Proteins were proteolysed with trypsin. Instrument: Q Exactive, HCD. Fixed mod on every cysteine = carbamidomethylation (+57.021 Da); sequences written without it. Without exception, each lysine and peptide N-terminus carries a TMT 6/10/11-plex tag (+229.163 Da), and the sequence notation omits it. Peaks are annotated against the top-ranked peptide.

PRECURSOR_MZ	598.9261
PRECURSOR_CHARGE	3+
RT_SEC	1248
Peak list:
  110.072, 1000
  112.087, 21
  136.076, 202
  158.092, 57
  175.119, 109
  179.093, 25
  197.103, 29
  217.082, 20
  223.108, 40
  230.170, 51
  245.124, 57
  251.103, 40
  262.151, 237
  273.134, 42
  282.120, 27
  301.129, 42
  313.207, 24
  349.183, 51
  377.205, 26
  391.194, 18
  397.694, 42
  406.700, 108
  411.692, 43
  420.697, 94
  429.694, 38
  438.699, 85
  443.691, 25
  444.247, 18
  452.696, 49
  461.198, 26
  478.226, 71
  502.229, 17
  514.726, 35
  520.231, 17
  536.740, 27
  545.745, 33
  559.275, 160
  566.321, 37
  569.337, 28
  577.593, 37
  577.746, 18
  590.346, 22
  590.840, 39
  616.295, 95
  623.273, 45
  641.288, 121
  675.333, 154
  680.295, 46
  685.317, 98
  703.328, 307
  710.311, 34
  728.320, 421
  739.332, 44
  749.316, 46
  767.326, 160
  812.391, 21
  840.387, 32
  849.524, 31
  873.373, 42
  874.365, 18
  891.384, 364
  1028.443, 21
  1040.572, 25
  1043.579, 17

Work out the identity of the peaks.
m/z 175.119: y1
m/z 262.151: y2
m/z 391.194: y3
m/z 478.226: y4
m/z 641.288: y5
m/z 728.320: y6
m/z 891.384: y7
m/z 1028.443: y8
m/z 514.726: y8++
m/z 377.205: b1
m/z 623.273: b3
m/z 680.295: b4
m/z 767.326: b5
m/z 452.696: b6++
m/z 577.746: b8++
m/z 158.092: y1-NH3
m/z 245.124: y2-NH3
m/z 461.198: y4-NH3
m/z 710.311: y6-H2O
m/z 873.373: y7-H2O
m/z 874.365: y7-NH3
m/z 444.247: b2-CH4SO
m/z 559.275: b3-CH4SO
m/z 616.295: b4-CH4SO
m/z 703.328: b5-CH4SO
m/z 749.316: b5-H2O
m/z 840.387: b6-CH4SO
m/z 443.691: b6-H2O++
m/z 739.332: a5
m/z 577.593: parent-CH4SO+++
m/z 217.082: SE internal
m/z 223.108: YS-CO internal
m/z 251.103: YS internal
m/z 273.134: HY-CO internal
m/z 282.120: GSH internal
m/z 301.129: HY internal
m/z 110.072: immonium H
m/z 112.087: immonium R-NH3
m/z 136.076: immonium Y
m/z 230.170: cleaved tag

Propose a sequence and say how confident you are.
M(ox)MN(deam)GSHYSYSESR
Conf.: 85%
Runners-up: MM(ox)N(deam)GSHYSYSESR (10%)
Localization is not certain.

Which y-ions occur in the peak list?
y1, y2, y3, y4, y5, y6, y7 and y8.

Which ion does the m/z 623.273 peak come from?
That's b3 at m/z 623.273, in other words the first 3 residues (MMN), charge 1+.

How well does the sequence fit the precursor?
Calc. m/z 598.9257, error +0.7 ppm.